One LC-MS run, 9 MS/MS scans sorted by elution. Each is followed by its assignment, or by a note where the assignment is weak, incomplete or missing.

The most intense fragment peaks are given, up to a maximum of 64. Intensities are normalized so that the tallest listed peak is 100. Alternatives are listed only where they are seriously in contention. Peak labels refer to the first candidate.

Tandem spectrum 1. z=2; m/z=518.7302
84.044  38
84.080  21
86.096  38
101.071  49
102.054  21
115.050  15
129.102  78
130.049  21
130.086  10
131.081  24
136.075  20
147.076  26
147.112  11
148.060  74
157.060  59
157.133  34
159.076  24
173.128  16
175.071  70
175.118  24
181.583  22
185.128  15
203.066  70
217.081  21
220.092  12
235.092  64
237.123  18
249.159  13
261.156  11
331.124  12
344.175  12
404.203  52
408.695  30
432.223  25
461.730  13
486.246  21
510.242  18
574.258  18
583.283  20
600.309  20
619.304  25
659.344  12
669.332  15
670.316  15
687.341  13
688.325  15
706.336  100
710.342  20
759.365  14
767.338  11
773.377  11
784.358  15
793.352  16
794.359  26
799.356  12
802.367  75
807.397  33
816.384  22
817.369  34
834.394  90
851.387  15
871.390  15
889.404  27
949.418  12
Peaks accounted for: 148.060 = y(1); 235.092 = y(2); 619.304 = y(5); 706.336 = y(6); 834.394 = y(7); 949.418 = y(8); 203.066 = b(2); 331.124 = b(3); 574.258 = b(5); 687.341 = b(6); 344.175 = b(6)²⁺; 802.367 = b(7); 889.404 = b(8); 130.049 = y(1)-H2O; 217.081 = y(2)-H2O; 688.325 = y(6)-H2O; 816.384 = y(7)-H2O; 817.369 = y(7)-NH3; 408.695 = y(7)-H2O²⁺; 669.332 = b(6)-H2O; 670.316 = b(6)-NH3; 784.358 = b(7)-H2O; 871.390 = b(8)-H2O; 175.071 = a(2); 659.344 = a(6); 84.044 = imm(E-H2O); 86.096 = imm(L/I); 101.071 = imm(Q); 102.054 = imm(E)
Candidate: SDQSRLDSE
Assignment confidence: confident

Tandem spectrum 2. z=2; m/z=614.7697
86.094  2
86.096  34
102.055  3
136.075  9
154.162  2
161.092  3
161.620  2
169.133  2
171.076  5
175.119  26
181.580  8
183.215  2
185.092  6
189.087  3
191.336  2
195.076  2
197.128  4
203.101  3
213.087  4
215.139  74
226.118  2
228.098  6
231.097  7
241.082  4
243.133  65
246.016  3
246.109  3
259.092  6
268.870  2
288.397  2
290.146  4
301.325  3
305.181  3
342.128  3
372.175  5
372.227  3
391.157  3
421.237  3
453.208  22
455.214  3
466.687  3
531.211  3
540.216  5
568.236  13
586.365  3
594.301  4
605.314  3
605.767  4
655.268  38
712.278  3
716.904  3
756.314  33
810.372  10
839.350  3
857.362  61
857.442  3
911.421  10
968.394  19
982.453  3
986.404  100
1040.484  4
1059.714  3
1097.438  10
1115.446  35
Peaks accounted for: 175.119 = y(1); 290.146 = y(2); 453.208 = y(3); 568.236 = y(4); 655.268 = y(5); 756.314 = y(6); 857.362 = y(7); 986.404 = y(8); 1115.446 = y(9); 243.133 = b(2); 372.175 = b(3); 839.350 = y(7)-H2O; 968.394 = y(8)-H2O; 1097.438 = y(9)-H2O; 455.214 = b(4)-H2O; 215.139 = a(2); 605.767 = p-H2O²⁺; 161.092 = internal TS-CO; 171.076 = internal TS-H2O; 185.092 = internal TT-H2O; 189.087 = internal TS; 203.101 = internal TT; 213.087 = internal ET-H2O; 231.097 = internal ET; 241.082 = internal EE-H2O; 259.092 = internal EE; 86.096 = imm(L/I); 102.055 = imm(E); 136.075 = imm(Y)
Candidate: IEETTSDYDR
Assignment confidence: confident

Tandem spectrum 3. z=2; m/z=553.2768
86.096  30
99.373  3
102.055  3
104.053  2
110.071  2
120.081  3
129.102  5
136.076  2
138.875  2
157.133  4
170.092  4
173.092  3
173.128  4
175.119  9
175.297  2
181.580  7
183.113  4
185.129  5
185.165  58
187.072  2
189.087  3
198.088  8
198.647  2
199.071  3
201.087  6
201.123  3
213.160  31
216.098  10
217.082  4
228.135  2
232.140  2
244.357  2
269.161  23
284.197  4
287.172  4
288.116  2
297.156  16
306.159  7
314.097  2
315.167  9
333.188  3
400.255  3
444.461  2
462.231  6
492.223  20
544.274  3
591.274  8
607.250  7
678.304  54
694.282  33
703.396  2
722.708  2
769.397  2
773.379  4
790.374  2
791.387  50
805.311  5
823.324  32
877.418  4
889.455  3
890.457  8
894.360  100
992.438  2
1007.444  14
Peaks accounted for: 175.119 = y(1); 232.140 = y(2); 333.188 = y(3); 462.231 = y(4); 591.274 = y(5); 678.304 = y(6); 791.387 = y(7); 890.457 = y(8); 216.098 = b(3); 315.167 = b(4); 198.088 = b(3)-H2O; 297.156 = b(4)-H2O; 287.172 = a(4); 544.274 = p-H2O²⁺; 86.096 = imm(L/I); 102.055 = imm(E)
Candidate: GASVISEETGR
Assignment confidence: confident

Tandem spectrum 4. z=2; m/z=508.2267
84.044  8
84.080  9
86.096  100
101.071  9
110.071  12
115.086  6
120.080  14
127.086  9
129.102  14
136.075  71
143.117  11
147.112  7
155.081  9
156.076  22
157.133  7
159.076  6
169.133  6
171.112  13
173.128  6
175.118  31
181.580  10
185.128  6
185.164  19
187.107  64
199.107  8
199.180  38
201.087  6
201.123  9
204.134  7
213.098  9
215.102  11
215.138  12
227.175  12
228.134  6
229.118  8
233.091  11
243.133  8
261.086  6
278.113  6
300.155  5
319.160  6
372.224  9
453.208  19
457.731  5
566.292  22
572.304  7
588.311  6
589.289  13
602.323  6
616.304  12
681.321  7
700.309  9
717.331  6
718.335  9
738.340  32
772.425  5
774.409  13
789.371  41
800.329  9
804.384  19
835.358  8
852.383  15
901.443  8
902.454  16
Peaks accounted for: 175.118 = y(1); 453.208 = y(3); 566.292 = y(4); 681.321 = y(5); 738.340 = y(6); 852.383 = y(7); 278.113 = b(2); 835.358 = y(7)-NH3; 261.086 = b(2)-NH3; 86.096 = imm(L/I); 136.075 = imm(Y)
Candidate: YNGDIYDR
Assignment confidence: confident

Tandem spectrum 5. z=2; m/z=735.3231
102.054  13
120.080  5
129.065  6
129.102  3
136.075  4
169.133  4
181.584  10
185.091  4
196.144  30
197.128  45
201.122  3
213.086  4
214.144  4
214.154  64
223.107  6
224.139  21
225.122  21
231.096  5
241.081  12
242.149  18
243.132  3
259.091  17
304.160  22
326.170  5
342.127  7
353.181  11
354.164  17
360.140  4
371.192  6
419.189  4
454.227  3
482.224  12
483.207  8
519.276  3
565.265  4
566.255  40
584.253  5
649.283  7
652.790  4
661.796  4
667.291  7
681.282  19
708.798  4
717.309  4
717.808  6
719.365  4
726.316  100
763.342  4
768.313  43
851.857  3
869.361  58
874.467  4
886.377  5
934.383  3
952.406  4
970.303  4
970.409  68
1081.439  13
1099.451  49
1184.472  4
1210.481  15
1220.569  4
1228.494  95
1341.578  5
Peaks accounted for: 304.160 = y(2); 419.189 = y(3); 566.255 = y(4); 681.282 = y(5); 768.313 = y(6); 869.361 = y(7); 970.409 = y(8); 1099.451 = y(9); 1228.494 = y(10); 1341.578 = y(11); 242.149 = b(2); 371.192 = b(3); 661.796 = b(11)²⁺; 952.406 = y(8)-H2O; 1081.439 = y(9)-H2O; 1210.481 = y(10)-H2O; 224.139 = b(2)-H2O; 225.122 = b(2)-NH3; 353.181 = b(3)-H2O; 354.164 = b(3)-NH3; 482.224 = b(4)-H2O; 483.207 = b(4)-NH3; 584.253 = b(5)-NH3; 886.377 = b(8)-H2O; 652.790 = b(11)-H2O²⁺; 214.154 = a(2); 726.316 = p-H2O²⁺; 213.086 = internal ET-H2O; 231.096 = internal ET; 241.081 = internal EE-H2O; 243.132 = internal IE; 259.091 = internal EE; 342.127 = internal EET-H2O; 360.140 = internal EET; 102.054 = imm(E); 120.080 = imm(F)
Candidate: QIEETTSDFDRE
Assignment confidence: confident

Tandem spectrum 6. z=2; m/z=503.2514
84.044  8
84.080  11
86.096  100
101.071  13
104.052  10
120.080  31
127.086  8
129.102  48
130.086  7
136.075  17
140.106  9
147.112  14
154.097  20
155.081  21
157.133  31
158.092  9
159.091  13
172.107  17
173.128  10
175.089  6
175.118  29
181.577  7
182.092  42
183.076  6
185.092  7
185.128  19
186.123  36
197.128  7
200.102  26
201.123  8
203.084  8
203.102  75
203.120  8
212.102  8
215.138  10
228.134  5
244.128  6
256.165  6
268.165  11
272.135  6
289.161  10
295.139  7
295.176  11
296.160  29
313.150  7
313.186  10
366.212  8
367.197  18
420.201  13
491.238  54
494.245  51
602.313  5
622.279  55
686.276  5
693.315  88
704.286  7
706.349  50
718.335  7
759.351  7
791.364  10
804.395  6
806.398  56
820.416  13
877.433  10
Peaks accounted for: 175.118 = y(1); 289.161 = y(3); 602.313 = b(5); 158.092 = y(1)-NH3; 272.135 = y(3)-NH3; 494.245 = p-H2O²⁺; 84.044 = imm(E-H2O); 84.080 = imm(K-NH3)
Candidate: KKETDDGGR
Assignment confidence: doubtful
Lower-ranked matches: DRKDAGTDK (doubtful)
More than one sequence is compatible with the scan.

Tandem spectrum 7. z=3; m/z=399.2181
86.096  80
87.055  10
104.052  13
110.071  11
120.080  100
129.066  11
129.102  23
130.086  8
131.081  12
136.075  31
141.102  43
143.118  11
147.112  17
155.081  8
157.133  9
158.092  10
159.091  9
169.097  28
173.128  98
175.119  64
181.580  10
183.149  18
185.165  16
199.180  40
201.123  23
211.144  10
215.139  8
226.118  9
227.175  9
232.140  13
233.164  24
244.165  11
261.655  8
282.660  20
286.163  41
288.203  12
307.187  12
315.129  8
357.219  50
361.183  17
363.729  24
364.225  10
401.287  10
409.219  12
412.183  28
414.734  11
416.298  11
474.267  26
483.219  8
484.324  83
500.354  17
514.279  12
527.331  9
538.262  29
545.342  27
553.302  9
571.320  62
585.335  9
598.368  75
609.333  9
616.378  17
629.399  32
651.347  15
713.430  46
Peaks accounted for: 175.119 = y(1); 585.335 = y(5); 414.734 = y(7)²⁺; 158.092 = y(1)-NH3; 86.096 = imm(L/I); 110.071 = imm(H)
Candidate: HVEKDPALER via the M+2 peak
Assignment confidence: doubtful
Lower-ranked matches: AGPLGPSAAAEVR (doubtful)
More than one sequence is compatible with the scan.

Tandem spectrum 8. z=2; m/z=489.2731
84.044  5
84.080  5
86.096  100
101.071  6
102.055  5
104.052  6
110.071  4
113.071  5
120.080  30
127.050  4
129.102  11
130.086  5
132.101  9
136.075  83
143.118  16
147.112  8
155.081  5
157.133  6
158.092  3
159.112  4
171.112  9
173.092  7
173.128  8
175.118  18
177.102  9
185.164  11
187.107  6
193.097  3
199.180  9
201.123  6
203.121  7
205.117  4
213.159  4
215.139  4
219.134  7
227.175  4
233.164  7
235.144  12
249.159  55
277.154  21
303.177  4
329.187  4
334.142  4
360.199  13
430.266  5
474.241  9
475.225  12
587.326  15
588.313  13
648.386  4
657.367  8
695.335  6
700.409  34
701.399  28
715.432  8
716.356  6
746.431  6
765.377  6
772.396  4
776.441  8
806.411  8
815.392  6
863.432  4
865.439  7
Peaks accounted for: 175.118 = y(1); 303.177 = y(2); 588.313 = y(5); 701.399 = y(6); 277.154 = b(2); 158.092 = y(1)-NH3; 249.159 = a(2); 143.118 = internal LG-CO; 171.112 = internal LG; 199.180 = internal LL-CO; 227.175 = internal LL; 84.044 = imm(E-H2O); 86.096 = imm(L/I); 101.071 = imm(Q); 102.055 = imm(E); 136.075 = imm(Y)
Candidate: YLLGEVQR
Assignment confidence: tentative

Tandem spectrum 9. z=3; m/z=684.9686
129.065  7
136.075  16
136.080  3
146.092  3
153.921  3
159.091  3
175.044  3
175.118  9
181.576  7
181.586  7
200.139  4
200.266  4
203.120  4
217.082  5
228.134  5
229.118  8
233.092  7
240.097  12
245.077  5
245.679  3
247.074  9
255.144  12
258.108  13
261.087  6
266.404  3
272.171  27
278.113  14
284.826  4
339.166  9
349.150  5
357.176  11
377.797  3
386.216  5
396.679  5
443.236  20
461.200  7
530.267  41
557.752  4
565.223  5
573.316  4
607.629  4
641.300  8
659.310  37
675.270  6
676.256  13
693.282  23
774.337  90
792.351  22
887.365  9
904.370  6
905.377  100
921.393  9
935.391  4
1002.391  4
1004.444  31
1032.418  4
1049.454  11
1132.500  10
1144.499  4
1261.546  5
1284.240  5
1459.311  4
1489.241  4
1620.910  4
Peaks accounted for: none made
Candidate: no reliable match

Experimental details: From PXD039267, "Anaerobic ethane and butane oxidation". Two anaerobic bioreactor enrichments seeded with wastewater sludge were fed ethane or butane with nitrate to study nitrate-dependent oxidation of short-chain gaseous alkanes by "Ca. Alkanivorans nitratireducens". Metaproteomics was done on biomass taken in Phase 1 (nitrate reduction to nitrite and dinitrogen) and Phase 2 (nitrite reduction to ammonium and dinitrogen) of batch tests for each reactor. Cell pellets washed in PBS, lysed in 5% SDS with DTT, alkylated with iodoacetamide, S-Trap digestion; nanoLC-MS/MS on Q Exactive HF-X; searched against closed MAGs in Proteome Discoverer. Conditions of this sample: organism: enrichment culture dominated by Candidatus Alkanivorans nitratireducens; material: enrichment culture cells; treatment: ethane and nitrate; time: Phase 2 (nitrite reduction after nitrate depletion); setting: anaerobic bioreactor. The sample was digested using trypsin. Fragmentation | HCD.